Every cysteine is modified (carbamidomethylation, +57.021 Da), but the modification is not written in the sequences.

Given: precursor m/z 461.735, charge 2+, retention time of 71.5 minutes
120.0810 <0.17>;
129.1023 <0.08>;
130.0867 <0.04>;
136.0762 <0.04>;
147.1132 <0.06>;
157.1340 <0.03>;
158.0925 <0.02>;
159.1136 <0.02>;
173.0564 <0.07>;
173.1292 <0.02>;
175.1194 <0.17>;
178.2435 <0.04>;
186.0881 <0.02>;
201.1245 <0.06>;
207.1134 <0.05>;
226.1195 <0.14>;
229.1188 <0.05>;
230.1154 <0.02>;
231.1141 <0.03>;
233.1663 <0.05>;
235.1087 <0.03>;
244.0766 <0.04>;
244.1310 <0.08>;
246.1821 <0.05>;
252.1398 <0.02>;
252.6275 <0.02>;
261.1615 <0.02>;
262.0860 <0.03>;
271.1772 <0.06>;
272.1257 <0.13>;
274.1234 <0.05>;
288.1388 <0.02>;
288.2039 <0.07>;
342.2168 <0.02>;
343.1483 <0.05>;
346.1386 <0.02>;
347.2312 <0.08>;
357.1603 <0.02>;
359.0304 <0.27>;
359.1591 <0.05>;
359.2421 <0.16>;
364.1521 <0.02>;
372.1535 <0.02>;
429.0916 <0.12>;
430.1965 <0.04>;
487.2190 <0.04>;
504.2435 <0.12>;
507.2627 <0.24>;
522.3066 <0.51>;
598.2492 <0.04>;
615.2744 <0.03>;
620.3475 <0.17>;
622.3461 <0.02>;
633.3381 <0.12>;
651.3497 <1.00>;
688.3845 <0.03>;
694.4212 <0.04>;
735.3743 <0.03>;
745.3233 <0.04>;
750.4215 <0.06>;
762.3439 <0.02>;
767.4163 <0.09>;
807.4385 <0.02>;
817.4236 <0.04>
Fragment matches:
| m/z | ion |
|---|---|
| 175.1194 | y1 +R |
| 288.2039 | y2 +I |
| 359.2421 | y3 +A |
| 522.3066 | y4 +Y |
| 651.3497 | y5 +E |
| 750.4215 | y6 +V |
| 807.4385 | y7 +G |
| 173.0564 | b2 +DG |
| 272.1257 | b3 +V |
| 158.0925 | y1-NH3 |
| 271.1772 | y2-NH3 |
| 342.2168 | y3-NH3 |
| 633.3381 | y5-H2O |
| 244.1310 | a3 |
| 201.1245 | int VE-CO |
| 207.1134 | int YA-CO |
| 229.1188 | int VE |
| 235.1087 | int YA |
| 346.1386 | int EYA-H2O |
| 364.1521 | int EYA |
| 136.0762 | Imm-Y |
Putative peptide: DGVEYAIR (confident)
Modifications: none
Calculated mass: 921.4556 Da
Share of listed intensity explained: 52%
Backbone bonds with an ion: 7 of 7
Organism: Caenorhabditis elegans
Observed mass: 921.455 Da
Stretches of unproven order: none
Probably co-isolated: DKDAGQFICTVK [z=3] - y1 147.1132, y2 246.1821, y3 347.2312, b3 359.1591, b4 430.1965, b5 487.2190, y4 507.2627, b6 615.2744, y5 620.3475, b7 762.3439, y6 767.4163

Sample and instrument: The biological source of the sample is Caenorhabditis elegans. Sample conditions: material: whole body; genotype: wild type; treatment: Pseudomonas lurida MYb11; time: 12 h post L4 (young adult); medium: peptone-free medium plates. Digested with trypsin. The fragmentation method was HCD, and the measurements were made on Orbitrap Fusion Lumos.